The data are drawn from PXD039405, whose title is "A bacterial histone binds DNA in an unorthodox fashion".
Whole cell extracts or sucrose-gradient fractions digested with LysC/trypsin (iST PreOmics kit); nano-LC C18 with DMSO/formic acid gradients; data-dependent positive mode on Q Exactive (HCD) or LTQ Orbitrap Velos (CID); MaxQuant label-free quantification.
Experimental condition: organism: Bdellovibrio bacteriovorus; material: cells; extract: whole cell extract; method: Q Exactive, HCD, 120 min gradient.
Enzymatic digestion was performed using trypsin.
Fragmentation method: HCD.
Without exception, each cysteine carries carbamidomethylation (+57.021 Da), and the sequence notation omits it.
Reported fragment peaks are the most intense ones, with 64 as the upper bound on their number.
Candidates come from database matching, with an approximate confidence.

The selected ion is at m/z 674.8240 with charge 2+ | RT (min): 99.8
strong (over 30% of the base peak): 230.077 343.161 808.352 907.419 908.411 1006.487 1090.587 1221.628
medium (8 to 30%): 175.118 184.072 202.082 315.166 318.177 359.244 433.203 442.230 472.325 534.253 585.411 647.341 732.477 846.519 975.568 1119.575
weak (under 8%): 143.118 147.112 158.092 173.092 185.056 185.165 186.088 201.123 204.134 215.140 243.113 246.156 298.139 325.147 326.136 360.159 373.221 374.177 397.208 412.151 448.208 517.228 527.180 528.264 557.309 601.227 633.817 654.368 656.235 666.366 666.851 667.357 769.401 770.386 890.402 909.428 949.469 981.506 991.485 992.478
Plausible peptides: not identified
Measured neutral mass: 1347.633 Da